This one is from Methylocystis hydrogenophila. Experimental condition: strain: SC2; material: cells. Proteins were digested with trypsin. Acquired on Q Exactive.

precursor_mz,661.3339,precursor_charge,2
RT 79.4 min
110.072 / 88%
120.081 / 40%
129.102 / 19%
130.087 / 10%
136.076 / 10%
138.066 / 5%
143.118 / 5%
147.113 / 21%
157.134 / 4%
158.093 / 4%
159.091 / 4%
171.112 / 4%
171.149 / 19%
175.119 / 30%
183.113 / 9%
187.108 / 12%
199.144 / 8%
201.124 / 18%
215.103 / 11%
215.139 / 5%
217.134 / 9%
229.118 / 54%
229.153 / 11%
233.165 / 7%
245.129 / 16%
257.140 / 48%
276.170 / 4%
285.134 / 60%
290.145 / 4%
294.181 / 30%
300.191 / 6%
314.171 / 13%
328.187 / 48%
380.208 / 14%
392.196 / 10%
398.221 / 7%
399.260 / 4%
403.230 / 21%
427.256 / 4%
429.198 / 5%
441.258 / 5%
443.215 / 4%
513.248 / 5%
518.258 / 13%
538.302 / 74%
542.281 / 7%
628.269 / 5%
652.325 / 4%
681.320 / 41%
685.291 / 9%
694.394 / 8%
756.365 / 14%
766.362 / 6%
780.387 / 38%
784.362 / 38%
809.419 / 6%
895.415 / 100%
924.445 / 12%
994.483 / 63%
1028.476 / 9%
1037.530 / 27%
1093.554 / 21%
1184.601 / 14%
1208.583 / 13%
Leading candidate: LDVVDVYDLDR
Estimated confidence: secure
Runners-up: none in contention
Molecular formula: C58H92N14O21; Theoretical neutral mass: 1320.6561 Da; Backbone bonds with an ion: 10 of 10; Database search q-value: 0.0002; Neutral mass: 1320.653 Da; Stretches of unproven order: none
Fragment matches: 136.076 is Imm-Y; 158.093 is y1-NH3+; 171.149 is int VV-CO; 175.119 is y1+; 187.108 is int DV-CO; 199.144 is int VV; 201.124 is a2+; 215.103 is int DV; 229.118 is b2+; 290.145 is y2+; 300.191 is a3+; 314.171 is int DVV; 328.187 is b3+; 399.260 is a4+; 403.230 is y3+; 427.256 is b4+; 429.198 is int DVVD; 518.258 is y4+; 542.281 is b5+; 652.325 is prec-H2O++; 681.320 is y5+; 780.387 is y6+; 895.415 is y7+; 994.483 is y8+; 1093.554 is y9+; 1208.583 is y10+